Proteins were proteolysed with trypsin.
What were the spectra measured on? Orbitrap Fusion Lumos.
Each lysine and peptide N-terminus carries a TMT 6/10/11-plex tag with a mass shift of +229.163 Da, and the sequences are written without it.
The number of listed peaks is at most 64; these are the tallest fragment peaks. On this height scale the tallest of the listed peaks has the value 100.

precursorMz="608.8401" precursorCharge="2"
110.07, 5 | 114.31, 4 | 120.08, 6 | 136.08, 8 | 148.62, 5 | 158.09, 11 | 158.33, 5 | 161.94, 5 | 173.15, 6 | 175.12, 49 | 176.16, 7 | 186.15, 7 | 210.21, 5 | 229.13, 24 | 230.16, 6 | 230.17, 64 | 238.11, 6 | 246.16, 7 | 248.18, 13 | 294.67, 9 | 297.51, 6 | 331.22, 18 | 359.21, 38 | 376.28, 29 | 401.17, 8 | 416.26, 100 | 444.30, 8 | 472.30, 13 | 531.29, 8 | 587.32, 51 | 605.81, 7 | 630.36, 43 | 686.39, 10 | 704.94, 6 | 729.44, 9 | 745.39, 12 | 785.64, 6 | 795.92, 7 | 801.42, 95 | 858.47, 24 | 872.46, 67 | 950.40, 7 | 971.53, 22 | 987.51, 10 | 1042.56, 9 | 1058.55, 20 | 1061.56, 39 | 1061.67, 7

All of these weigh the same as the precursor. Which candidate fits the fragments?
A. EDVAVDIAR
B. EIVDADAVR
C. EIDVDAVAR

Answer: C, EIDVDAVAR. Number of matched b and y ions: 6 for A, 9 for B and 15 for C.

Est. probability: 0.99
Annotation:
* 158.09 = y1-NH3
* 175.12 = y1
* 229.13 = y2-NH3
* 230.17 = cleaved tag
* 246.16 = y2
* 331.22 = a1
* 359.21 = b1
* 401.17 = internal DVDA
* 416.26 = y4
* 444.30 = a2
* 472.30 = b2
* 531.29 = y5
* 587.32 = b3
* 630.36 = y6
* 686.39 = b4
* 745.39 = y7
* 801.42 = b5
* 858.47 = y8
* 872.46 = b6
* 971.53 = b7
* 1042.56 = b8